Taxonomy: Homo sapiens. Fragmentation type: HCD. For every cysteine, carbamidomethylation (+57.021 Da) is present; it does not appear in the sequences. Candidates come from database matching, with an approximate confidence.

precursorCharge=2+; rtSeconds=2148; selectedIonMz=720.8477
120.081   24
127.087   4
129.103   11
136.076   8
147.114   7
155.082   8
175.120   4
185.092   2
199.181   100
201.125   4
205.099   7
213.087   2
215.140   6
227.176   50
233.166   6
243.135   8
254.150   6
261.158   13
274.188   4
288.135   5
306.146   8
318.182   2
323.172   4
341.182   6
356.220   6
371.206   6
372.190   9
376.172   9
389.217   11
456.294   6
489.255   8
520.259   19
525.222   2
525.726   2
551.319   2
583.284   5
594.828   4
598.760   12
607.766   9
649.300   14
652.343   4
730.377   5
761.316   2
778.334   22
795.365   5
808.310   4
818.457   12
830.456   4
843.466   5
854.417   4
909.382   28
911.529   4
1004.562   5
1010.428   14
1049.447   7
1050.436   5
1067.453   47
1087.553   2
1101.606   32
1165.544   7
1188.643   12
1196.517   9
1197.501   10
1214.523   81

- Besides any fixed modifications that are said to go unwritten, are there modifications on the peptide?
  No, there is none to report.

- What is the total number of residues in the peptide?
  Residue count: 12.

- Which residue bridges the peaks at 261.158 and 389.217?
  The gap amounts to 128.059; the matching residue is glutamine (Q) at residue mass 128.059.

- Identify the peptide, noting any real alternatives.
  IIFGTMEEMQNK [firm, 99%]

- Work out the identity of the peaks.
  120.08	immonium F
129.10	y1-H2O
147.11	y1
199.18	a2
205.10	internal FG
227.18	b2
261.16	y2
288.14	internal FGT-H2O
306.15	internal FGT
318.18	internal IFG
371.21	y3-H2O
372.19	y3-NH3
389.22	y3
520.26	y4
525.22	y9-H2O(2+)
525.73	y9-H2O(2+)+i
598.76	y10-H2O(2+)
607.77	y10(2+)
649.30	y5
761.32	y6-NH3
778.33	y6
909.38	y7
1010.43	y8
1049.45	y9-H2O
1050.44	y9-NH3
1067.45	y9
1196.52	y10-H2O
1197.50	y10-NH3
1214.52	y10

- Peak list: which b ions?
  b2.

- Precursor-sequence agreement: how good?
  By calculation the m/z is 720.8467, which means an error of +1.4 ppm.